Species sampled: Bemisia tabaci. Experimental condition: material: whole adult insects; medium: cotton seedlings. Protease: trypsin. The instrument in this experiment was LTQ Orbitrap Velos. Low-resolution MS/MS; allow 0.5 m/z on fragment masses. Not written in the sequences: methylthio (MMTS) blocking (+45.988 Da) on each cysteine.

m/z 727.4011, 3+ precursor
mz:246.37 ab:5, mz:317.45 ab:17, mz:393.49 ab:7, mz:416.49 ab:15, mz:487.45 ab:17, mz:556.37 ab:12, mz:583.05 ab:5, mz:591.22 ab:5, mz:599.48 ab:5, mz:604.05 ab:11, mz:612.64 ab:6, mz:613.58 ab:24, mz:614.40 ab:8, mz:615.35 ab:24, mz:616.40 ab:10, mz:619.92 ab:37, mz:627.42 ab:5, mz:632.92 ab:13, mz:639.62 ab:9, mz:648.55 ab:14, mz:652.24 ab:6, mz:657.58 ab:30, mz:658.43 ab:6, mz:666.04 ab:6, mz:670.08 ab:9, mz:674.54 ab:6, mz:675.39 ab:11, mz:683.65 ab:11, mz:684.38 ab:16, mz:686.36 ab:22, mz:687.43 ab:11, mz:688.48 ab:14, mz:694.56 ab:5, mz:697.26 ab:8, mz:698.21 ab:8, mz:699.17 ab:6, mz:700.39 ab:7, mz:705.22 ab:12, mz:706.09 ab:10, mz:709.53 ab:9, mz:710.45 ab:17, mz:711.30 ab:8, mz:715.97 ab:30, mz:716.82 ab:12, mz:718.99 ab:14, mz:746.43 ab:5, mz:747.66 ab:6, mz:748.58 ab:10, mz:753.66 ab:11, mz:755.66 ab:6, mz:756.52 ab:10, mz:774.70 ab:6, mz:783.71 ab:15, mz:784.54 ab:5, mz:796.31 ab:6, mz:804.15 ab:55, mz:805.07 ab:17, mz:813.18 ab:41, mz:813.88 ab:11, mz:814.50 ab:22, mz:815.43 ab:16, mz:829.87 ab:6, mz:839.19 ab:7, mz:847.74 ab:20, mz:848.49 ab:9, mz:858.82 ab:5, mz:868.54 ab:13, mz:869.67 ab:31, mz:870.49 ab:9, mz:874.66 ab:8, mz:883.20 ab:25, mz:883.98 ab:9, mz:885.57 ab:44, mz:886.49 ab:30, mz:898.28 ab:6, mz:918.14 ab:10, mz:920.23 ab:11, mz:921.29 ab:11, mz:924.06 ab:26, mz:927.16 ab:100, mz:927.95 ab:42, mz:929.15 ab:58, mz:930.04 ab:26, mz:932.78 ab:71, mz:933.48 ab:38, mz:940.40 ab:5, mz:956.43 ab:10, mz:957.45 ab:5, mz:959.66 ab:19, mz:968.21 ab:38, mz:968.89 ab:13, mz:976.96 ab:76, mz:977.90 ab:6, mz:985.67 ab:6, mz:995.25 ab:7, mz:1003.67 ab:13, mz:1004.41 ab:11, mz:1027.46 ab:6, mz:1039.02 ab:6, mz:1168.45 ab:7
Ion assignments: 246.37 y2, 487.45 y5, 556.37 b6, 615.35 y6, 616.40 y6 13C, 648.55 b15++, 686.36 y7, 687.43 y7 13C, 783.71 b18++, 813.18 y18++, 814.50 y8, 847.74 b19++ or y19-H2O++, 883.20 b20++ or y20-H2O++, 885.57 y9, 886.49 y9 13C, 932.78 b21++, 956.43 y10, 957.45 y10 13C, 968.21 b22++, 1003.67 b23++, 1027.46 y11
Likeliest peptide: KPATASSPAALSAAAAQAQAVAAR (99%)
Modified residues: none
Elemental formula: C92H158N30O31
Monoisotopic mass: 2179.1709 Da
Precursor mass error: +4.8 ppm
Intensity explained: 28%
Precursor neutral mass: 2179.181 Da